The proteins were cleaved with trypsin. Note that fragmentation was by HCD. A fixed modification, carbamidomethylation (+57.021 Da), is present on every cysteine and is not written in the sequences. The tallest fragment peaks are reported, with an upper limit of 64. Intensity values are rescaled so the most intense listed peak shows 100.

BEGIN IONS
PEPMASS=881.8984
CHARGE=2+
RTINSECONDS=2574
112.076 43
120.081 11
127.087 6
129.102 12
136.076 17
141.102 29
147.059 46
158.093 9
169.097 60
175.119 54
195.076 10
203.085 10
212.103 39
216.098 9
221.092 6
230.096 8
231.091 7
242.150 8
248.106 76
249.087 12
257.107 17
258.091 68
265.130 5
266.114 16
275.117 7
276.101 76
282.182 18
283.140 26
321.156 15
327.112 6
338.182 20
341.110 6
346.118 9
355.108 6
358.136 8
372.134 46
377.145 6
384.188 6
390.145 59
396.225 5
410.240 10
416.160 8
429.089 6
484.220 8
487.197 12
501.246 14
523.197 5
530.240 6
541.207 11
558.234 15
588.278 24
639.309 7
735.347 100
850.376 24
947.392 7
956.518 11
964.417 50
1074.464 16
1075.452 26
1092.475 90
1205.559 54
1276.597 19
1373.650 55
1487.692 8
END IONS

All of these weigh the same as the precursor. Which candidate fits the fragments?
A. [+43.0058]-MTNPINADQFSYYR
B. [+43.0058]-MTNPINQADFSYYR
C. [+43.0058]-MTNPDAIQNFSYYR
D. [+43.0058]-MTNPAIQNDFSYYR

D.

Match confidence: very high, 99%
Fragment ions: imm. F at 120.081, imm. Y at 136.076, int(PA-CO) at 141.102, a1+ at 147.059, y1-NH3+ at 158.093, int(PA) at 169.097, y1+ at 175.119, int(NP) at 212.103, int(TN) at 216.098, int(IQ) at 242.150, a2+ at 248.106, b2-H2O+ at 258.091, b2+ at 276.101, int(PAI) at 282.182, int(NPA) at 283.140, y2-NH3+ at 321.156, y2+ at 338.182, int(QND) at 358.136, b3-H2O+ at 372.134, int(NDF) at 377.145, int(TNPA) at 384.188, b3+ at 390.145, int(NPAI) at 396.225, int(PAIQ) at 410.240, y3-NH3+ at 484.220, b4+ at 487.197, y3+ at 501.246, a5+ at 530.240, b5-NH3+ at 541.207, b5+ at 558.234, y4+ at 588.278, int(PAIQND) at 639.309, y5+ at 735.347, y6+ at 850.376, y7-NH3+ at 947.392, y7+ at 964.417, y8-H2O+ at 1074.464, y8-NH3+ at 1075.452, y8+ at 1092.475, y9+ at 1205.559, y10+ at 1276.597, y11+ at 1373.650, y12+ at 1487.692